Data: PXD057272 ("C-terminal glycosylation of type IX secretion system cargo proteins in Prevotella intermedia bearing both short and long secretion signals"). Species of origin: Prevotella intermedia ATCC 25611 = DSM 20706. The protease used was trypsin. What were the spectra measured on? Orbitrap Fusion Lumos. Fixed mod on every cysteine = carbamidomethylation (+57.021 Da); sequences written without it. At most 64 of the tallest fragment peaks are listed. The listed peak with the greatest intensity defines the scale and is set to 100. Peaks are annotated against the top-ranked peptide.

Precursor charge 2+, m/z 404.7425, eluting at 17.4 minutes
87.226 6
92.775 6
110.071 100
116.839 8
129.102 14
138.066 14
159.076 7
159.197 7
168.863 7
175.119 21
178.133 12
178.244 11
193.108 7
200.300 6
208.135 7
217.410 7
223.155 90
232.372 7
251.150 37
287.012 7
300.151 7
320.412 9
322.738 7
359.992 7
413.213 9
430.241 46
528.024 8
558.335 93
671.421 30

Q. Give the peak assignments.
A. 110.071 immonium H; 159.076 int. SA; 175.119 y1; 223.155 a2; 251.150 b2; 413.213 y4-NH3; 430.241 y4; 558.335 y5; 671.421 y6

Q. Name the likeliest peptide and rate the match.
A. HIKPSAR (very strong)

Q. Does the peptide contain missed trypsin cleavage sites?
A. None.